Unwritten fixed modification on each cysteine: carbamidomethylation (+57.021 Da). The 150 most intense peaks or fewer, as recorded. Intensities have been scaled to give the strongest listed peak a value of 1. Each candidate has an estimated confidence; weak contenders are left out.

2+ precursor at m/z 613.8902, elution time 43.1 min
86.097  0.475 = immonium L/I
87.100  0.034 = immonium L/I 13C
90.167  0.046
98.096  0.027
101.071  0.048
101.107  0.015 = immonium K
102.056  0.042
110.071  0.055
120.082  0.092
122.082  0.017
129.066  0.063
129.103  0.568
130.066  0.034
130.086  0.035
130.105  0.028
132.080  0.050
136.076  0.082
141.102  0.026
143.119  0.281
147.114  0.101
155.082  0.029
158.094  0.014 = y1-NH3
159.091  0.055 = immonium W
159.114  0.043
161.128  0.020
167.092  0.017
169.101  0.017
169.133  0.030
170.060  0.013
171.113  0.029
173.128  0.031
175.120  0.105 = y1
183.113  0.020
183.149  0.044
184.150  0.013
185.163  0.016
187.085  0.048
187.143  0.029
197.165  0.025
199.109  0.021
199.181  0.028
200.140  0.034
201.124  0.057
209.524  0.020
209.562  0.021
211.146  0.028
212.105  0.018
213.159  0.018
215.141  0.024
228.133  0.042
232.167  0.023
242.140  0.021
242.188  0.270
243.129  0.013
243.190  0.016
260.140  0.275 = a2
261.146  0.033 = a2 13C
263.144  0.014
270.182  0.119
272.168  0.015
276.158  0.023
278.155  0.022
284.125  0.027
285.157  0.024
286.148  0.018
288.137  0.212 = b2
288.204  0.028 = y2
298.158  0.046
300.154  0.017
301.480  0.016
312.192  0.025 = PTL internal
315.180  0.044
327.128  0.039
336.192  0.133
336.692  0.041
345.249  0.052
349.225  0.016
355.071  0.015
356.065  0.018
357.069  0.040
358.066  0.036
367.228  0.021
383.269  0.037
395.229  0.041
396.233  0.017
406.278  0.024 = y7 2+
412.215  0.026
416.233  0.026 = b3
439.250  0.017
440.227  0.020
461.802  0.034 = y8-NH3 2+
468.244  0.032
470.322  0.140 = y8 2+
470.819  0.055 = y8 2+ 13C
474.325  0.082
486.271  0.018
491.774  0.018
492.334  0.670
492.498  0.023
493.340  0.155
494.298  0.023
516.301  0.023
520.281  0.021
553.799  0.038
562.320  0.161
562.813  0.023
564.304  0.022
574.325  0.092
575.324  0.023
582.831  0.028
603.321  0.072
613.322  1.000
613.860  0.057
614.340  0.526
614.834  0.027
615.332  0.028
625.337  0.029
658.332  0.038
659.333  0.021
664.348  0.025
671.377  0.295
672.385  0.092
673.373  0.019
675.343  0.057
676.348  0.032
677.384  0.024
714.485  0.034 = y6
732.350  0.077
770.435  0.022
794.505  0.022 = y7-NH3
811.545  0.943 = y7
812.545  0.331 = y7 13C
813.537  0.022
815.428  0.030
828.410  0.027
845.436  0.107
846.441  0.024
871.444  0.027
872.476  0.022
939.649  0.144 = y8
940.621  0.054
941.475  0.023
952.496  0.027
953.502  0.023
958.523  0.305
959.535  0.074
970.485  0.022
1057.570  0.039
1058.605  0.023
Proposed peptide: TWKPTLVILR (prob. 95%)
Monoisotopic mass: 1225.7547 Da
Mass error: +9.1 ppm
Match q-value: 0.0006
From protein: Actin-related protein 2/3 complex subunit 1B (ARPC1B, O15143)
Species: Homo sapiens
Observed mass: 1225.766 Da
Residues the ladder does not order: T1-W2, T5-I8

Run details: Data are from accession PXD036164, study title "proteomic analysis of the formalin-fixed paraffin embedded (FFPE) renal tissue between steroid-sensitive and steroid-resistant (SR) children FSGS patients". The origin of the sample is Homo sapiens. The sample: material: kidney biopsy, formalin-fixed paraffin-embedded; clinical group: focal segmental glomerulosclerosis (children). Digested with trypsin. Run on Q Exactive HF, fragmented with HCD.